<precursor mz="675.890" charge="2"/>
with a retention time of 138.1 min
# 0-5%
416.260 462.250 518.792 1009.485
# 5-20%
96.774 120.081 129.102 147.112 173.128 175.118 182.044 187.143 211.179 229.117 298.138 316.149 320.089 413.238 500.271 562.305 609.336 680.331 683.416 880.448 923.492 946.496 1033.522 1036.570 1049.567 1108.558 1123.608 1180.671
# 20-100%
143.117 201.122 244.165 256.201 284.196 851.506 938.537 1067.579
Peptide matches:
1. (cam)-LIESPAPGIIQR: 80%
Neutral mass: 1349.765 Da
Peak annotations: 143.117: a1; 175.118: y1; 256.201: a2; 284.196: b2; 413.238: b3; 416.260: y3; 500.271: b4; 683.416: y6; 851.506: y8; 938.537: y9; 1049.567: y10-H2O; 1067.579: y10; 1180.671: y11

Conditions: The sample: organism: Synechococcus; treatment: cyanophage infection. The protease used was trypsin. The instrument was Q Exactive, and the fragmentation method was HCD.